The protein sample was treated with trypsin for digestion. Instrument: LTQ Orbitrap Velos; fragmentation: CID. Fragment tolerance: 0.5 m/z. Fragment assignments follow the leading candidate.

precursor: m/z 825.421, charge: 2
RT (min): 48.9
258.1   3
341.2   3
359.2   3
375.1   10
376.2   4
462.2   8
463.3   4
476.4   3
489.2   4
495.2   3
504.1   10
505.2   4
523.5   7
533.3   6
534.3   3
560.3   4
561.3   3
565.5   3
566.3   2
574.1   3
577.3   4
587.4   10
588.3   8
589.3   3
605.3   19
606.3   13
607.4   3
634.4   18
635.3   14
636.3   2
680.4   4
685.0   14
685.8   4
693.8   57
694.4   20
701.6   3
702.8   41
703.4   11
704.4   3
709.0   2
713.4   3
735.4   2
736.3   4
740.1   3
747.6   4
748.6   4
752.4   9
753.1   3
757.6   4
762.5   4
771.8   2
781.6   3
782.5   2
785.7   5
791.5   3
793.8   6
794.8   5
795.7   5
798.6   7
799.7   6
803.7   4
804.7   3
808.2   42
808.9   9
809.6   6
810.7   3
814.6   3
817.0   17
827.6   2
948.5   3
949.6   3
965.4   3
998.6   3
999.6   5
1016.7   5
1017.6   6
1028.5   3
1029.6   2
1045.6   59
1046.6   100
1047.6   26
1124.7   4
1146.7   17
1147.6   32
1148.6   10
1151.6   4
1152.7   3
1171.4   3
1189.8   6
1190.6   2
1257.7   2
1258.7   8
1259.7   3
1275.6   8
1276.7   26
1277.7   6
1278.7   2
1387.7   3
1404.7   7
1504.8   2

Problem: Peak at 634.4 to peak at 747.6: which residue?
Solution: The step is 113.2; leucine or isoleucine (L/I) has residue mass 113.1 and matches it.

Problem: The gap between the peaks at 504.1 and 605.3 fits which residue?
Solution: Taking the difference yields 101.2, in agreement with threonine (T), residue mass 101.0.

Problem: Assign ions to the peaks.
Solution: {"462.2": "y4", "533.3": "y5 +A", "634.4": "y6 +T", "747.6": "y7 +I", "948.5": "y9 +NS", "1045.6": "y10 +P", "1146.7": "y11 +T", "702.8": "y13++ +QE", "752.4": "y14++ +V", "504.1": "b4", "605.3": "b5 +T", "1016.7": "b9", "1028.5": "y10-NH3", "587.4": "b5-H2O", "998.6": "b9-H2O", "999.6": "b9-NH3", "476.4": "a4", "577.3": "a5", "375.1": "y3 or b3", "1258.7": "b12-NH3 or y12-NH3", "1275.6": "y12 or b12", "505.2": "b4 iso1", "1029.6": "y10-NH3 iso1"}

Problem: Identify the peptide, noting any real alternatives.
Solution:
  FVQETPNSITASLDK 99%